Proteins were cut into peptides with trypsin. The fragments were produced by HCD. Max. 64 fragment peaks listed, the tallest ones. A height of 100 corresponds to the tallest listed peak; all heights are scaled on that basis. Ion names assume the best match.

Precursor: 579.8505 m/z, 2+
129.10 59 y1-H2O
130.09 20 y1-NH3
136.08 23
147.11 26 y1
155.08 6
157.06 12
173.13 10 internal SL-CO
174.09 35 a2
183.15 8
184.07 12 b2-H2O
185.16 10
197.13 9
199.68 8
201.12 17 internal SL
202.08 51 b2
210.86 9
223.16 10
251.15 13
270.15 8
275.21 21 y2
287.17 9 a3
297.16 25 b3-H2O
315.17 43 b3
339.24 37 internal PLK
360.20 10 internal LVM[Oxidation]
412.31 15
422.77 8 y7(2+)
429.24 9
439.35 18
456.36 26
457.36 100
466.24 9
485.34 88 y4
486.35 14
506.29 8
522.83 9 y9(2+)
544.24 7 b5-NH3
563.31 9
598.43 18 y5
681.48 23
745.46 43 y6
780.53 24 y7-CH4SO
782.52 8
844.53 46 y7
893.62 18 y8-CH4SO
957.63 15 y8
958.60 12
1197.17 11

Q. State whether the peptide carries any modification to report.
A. Yes: oxidation on M5.

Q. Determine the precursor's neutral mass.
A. It is 1157.686 Da, since (m/z − 1.00728) × 2 gives that value.

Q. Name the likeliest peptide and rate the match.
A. NSLVM[Oxidation]IPLKK
Chance of being right: 99%
Alternatives: none